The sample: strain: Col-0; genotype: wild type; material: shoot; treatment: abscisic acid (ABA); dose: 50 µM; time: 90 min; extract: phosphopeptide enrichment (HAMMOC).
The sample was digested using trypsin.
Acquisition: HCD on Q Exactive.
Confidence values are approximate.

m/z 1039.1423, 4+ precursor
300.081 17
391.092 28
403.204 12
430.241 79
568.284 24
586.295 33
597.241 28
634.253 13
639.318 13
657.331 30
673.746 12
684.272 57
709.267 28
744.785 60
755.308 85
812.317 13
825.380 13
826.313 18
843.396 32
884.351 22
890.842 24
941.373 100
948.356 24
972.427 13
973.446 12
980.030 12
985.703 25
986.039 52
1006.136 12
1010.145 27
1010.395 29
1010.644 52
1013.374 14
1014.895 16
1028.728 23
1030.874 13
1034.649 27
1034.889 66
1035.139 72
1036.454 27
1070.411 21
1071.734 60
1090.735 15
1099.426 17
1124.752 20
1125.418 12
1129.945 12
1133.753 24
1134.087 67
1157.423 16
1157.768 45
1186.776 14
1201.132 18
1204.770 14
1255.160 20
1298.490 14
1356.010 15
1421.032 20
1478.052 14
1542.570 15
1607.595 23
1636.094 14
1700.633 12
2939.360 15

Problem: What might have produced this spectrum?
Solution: DC(+57.02)DYGTHLHSC(+57.02)AAYEDQGKEEEDEDEEGEASS(+79.97)PASR
Probability: 98%

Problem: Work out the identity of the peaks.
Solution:
  941.373 y9
  755.308 y7
  430.241 y4
  1035.139 p-NH3++++ 13C
  1134.087 b29+++ 13C
  1034.889 p-NH3++++
  744.785 b13++
  1071.734 b27+++
  684.272 y6
  986.039 b25+++ 13C
  1157.768 b30+++ 13C
  586.295 y6-H3PO4
  843.396 y9-H3PO4
  657.331 y7-H3PO4
  597.241 y5
  391.092 b3
  709.267 b12++
  1034.649 p-H2O++++
  985.703 b25+++
  948.356 b16++
  1133.753 b29+++
  890.842 b15++
  884.351 y8
  1070.411 y10
  1255.160 y33+++
  826.313 b14++
  1099.426 b9
  1157.423 b30+++
  1090.735 b28+++
  1542.570 b26++
  1356.010 b23++
  1478.052 b25++
  673.746 b11++